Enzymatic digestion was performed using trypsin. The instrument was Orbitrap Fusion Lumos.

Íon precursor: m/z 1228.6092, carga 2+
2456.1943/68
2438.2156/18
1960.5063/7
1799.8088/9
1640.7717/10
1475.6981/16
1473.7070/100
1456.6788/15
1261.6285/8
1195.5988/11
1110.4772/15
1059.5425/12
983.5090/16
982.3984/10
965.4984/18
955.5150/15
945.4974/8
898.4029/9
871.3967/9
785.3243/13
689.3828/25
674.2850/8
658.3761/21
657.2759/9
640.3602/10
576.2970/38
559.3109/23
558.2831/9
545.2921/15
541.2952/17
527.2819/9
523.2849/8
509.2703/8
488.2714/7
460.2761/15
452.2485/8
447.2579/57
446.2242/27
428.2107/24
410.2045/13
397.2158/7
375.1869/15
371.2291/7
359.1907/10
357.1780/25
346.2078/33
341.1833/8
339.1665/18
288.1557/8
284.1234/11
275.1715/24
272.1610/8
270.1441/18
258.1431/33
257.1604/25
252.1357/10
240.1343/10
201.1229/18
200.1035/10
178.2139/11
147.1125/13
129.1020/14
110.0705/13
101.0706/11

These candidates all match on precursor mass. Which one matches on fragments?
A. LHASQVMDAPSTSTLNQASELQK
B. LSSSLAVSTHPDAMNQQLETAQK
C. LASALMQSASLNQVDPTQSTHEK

Option B, LSSSLAVSTHPDAMNQQLETAQK. Totals of matched b and y ions: 2 for A, 18 for B and 2 for C.

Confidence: 99%
Peak identities: imm Q = 101.0706; imm H = 110.0705; y1-H2O = 129.1020; y1 = 147.1125; internal AQ = 200.1035; b2 = 201.1229; y2-H2O = 257.1604; y2-NH3 = 258.1431; b3-H2O = 270.1441; internal SLA = 272.1610; y2 = 275.1715; internal PDA = 284.1234; b3 = 288.1557; y3 = 346.2078; b4-H2O = 357.1780; internal SSLA = 359.1907; internal SLAV = 371.2291; b4 = 375.1869; y4 = 447.2579; a5 = 460.2761; b5 = 488.2714; b6-H2O = 541.2952; y5-H2O = 558.2831; b6 = 559.3109; y5 = 576.2970; b7-H2O = 640.3602; b7 = 658.3761; y6 = 689.3828; y8 = 945.4974; a10 = 955.5150; b10-H2O = 965.4984; b10 = 983.5090; y9 = 1059.5425; b12 = 1195.5988; y11 = 1261.6285; y13-NH3 = 1456.6788; y13 = 1473.7070; prec = 2456.1943